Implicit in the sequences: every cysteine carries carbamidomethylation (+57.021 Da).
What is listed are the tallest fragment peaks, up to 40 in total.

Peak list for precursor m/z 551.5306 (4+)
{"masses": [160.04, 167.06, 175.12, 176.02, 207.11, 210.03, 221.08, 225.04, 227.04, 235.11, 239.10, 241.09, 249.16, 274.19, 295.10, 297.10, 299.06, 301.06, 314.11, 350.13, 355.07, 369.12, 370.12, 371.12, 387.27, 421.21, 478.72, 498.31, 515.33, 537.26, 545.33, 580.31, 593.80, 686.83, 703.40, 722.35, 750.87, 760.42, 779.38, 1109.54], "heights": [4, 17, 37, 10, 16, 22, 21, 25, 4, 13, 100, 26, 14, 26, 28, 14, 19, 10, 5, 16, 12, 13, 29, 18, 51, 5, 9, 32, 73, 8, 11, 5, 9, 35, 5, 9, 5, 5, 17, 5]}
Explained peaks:
175.12	y1 +R
274.19	y2 +V
387.27	y3 +L
515.33	y4 +Q
703.40	y6 +GM
760.42	y7 +G
235.11	b2 +YA
350.13	b3 +D
537.26	b9^2
593.80	b10^2 +L
686.83	b12^2 +AD
722.35	b13^2 +A
750.87	b14^2 +G
779.38	b15^2 +G
498.31	y4-17
207.11	a2
ID: YADVKLDHMLADAGGMQLVR, 99%
Modifications: none; Chemical formula: C95H155N27O29S2; Theoretical neutral mass: 2202.0925 Da; Precursor mass error: +0.3 ppm; Share of listed intensity explained: 46%; Cleavages seen: 12 of 19; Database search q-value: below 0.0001; Neutral mass: 2202.093 Da

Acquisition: The peptides result from digestion with trypsin. Run on Q Exactive.